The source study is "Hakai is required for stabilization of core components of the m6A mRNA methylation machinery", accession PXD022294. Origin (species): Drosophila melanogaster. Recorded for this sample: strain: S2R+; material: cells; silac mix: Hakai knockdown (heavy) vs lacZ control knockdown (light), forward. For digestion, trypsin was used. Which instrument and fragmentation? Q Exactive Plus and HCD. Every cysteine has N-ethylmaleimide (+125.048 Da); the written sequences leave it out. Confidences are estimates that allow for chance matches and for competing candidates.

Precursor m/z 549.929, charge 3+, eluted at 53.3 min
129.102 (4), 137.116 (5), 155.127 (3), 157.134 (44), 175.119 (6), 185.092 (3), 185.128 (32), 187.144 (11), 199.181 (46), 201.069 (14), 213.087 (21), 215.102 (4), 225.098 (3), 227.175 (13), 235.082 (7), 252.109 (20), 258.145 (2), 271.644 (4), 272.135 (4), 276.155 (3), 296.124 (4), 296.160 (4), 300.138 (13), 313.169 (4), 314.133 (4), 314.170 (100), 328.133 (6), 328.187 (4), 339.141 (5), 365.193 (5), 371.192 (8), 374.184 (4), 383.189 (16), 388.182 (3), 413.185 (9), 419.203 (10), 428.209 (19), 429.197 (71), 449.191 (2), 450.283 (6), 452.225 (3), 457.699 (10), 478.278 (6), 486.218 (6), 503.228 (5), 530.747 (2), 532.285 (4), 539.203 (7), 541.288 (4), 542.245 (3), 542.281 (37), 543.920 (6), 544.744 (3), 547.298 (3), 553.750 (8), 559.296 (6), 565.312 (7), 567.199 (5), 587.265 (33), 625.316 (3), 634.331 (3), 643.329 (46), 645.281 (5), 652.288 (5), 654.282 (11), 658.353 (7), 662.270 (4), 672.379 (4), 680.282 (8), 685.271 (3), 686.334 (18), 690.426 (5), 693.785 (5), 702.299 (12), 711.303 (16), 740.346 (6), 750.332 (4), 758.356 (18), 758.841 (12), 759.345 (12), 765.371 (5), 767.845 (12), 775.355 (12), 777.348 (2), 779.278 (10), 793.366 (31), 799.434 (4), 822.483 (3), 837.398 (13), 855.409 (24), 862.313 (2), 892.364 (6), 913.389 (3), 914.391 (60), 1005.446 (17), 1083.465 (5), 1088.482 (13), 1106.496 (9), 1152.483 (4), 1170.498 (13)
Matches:
  IINHSCPDTIDER(+10) | 99%
Molecular formula: C62[13C]6H108N16[15N]4O25S; Calculated mass: 1646.7598 Da; Bond coverage: 12 of 12; Neutral mass: 1646.765 Da; Stretches of unproven order: none
Marked peaks:
PD-CO internal 185.09
y1 185.13
a2 199.18
PD internal 213.09
y3 2+ 215.10
HS internal 225.10
b2 227.18
NH internal 252.11
y4 2+ 271.64
PDT-H2O internal 296.12
y2-H2O 296.16
PDT internal 314.13
y2 314.17
NHS internal 339.14
INH internal 365.19
b6-H2O 2+ 388.18
y7-H2O 2+ 419.20
y7 2+ 428.21
y3 429.20
a4 450.28
INHS internal 452.23
b4 478.28
b8 2+ 503.23
PDTID internal 542.25
y4 542.28
precursor-H2O 3+ 543.92
b9-H2O 2+ 544.74
b5-H2O 547.30
b9 2+ 553.75
b5 565.31
NHSC internal 567.20
y5-H2O 625.32
y5 643.33
y10-H2O 2+ 645.28
y10 2+ 654.28
y11-H2O 2+ 702.30
y11 2+ 711.30
y6-H2O 740.35
y6 758.36
y12-H2O 2+ 758.84
y12-H2O 2+ iso1 759.35
a6 765.37
y12 2+ 767.85
b6-H2O 775.36
b6 793.37
y7-H2O 837.40
y7 855.41
b8 1005.45
y8 1083.47
b9-H2O 1088.48
b9 1106.50
y9-H2O 1152.48
y9 1170.50